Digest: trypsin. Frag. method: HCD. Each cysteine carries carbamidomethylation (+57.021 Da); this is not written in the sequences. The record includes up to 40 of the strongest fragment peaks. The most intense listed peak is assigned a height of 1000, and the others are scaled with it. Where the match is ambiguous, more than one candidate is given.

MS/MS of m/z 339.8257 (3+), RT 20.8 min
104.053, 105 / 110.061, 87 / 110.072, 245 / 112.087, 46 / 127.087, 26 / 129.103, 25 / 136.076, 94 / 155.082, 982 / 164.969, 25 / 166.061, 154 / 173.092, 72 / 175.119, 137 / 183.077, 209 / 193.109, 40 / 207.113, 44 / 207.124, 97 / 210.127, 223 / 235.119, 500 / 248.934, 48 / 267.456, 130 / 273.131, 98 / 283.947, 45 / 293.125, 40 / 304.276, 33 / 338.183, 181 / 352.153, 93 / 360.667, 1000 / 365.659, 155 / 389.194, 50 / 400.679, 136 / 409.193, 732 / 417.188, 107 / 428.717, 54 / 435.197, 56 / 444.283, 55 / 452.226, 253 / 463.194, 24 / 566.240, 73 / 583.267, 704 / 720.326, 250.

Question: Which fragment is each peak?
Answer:
y1: 175.119
y2: 338.183
y3: 452.226
y4: 583.267
y5: 720.326
y5^2: 360.667
y6^2: 409.193
y6^3: 273.131
b4: 435.197
b5: 566.240
y5-17^2: 352.153
y6-17^2: 400.679
b2-18: 183.077
b4-18: 417.188
a2: 173.092
int PH-28: 207.124
int PH: 235.119
imm. M: 104.053
imm. H: 110.072
imm. R-17: 112.087
imm. Y: 136.076

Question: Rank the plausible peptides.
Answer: EAPHMNYR
Conf.: near certain, 99%